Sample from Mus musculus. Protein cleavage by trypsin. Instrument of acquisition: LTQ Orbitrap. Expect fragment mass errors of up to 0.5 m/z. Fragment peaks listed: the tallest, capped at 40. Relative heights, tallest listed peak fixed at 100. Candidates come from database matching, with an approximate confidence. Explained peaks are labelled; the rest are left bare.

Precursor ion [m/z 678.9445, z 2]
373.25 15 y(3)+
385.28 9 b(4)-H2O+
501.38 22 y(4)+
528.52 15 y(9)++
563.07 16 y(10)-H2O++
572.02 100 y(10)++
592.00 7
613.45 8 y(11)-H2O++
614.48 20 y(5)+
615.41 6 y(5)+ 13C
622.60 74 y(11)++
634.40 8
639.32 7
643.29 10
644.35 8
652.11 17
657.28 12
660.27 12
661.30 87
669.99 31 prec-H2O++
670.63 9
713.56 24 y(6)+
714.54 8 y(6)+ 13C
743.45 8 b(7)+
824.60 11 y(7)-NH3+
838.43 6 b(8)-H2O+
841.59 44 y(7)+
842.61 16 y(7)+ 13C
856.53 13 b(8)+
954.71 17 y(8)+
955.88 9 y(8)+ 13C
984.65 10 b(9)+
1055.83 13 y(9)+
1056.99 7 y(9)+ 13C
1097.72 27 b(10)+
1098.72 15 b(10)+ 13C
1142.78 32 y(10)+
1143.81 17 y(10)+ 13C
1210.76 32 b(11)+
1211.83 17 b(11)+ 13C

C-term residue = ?
Lysine, written K.

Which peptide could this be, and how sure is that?
ITSTLQVLKLIK
How sure: very strong